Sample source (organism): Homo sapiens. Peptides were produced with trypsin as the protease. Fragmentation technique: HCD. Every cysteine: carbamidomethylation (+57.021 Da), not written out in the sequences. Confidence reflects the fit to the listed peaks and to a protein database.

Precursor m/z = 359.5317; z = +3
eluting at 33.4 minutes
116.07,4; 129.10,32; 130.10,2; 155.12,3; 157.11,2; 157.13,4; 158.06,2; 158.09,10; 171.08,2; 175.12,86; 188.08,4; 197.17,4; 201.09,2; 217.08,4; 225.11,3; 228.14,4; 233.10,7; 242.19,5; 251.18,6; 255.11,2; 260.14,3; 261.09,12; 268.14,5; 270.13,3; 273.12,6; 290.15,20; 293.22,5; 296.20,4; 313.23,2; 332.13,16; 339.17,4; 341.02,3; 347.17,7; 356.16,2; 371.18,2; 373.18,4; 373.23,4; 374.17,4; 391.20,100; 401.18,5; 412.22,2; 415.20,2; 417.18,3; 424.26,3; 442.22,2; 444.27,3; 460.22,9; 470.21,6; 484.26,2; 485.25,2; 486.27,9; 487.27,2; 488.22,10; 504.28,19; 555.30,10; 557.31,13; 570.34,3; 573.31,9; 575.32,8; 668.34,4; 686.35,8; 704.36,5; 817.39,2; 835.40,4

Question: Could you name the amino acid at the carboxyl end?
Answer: Arginine (R).

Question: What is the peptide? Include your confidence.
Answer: LKMEALTDR
Estimated confidence: very high, 98%
Other possibilities: none close

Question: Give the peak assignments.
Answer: 157.11 (y1-18), 158.09 (y1-17), 175.12 (y1), 201.09 (internal-EA), 217.08 (internal-TD), 233.10 (internal-ME-28), 242.19 (b2), 260.14 (internal-KM), 261.09 (internal-ME), 273.12 (y2-17), 290.15 (y2), 332.13 (internal-MEA), 373.18 (y3-18), 373.23 (b3), 374.17 (y3-17), 391.20 (y3), 460.22 (internal-KMEA), 484.26 (b4-18), 485.25 (b4-17), 486.27 (y4-18), 504.28 (y4), 555.30 (b5-18), 557.31 (y5-18), 573.31 (b5), 575.32 (y5), 686.35 (y6-18), 704.36 (y6), 817.39 (y7-18), 835.40 (y7)

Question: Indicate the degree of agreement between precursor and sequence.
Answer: The calculated m/z is 359.5305, so the error is +3.4 ppm.

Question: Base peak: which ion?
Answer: m/z: 391.20 | Ion: y3 | Description: the last 3 residues (TDR), charge 1+